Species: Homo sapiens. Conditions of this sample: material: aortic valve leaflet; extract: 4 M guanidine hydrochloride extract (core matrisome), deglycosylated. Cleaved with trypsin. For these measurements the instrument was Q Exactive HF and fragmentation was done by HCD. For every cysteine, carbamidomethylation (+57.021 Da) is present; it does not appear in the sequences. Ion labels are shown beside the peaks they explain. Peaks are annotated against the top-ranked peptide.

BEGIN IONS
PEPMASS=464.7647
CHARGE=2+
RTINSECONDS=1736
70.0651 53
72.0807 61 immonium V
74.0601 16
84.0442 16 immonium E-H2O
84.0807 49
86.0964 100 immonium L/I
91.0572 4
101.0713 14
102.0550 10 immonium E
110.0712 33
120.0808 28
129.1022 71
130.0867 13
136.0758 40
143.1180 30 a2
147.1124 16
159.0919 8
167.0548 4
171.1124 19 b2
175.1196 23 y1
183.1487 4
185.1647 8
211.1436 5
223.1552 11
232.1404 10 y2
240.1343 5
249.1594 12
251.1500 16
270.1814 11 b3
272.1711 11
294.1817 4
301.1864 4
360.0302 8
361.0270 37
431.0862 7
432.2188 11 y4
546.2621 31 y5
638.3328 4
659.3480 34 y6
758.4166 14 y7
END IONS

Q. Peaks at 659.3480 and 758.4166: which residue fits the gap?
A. The difference is 99.0686, which corresponds to valine (V), residue mass 99.0684.

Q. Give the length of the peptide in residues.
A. Residue count: 9.

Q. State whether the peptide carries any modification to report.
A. No modification to report.

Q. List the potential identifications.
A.
- GLVLNAEGR, 0.99

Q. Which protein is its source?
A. Fibronectin type III domain-containing protein 1 (FNDC1, Q4ZHG4), residues 1363 to 1371.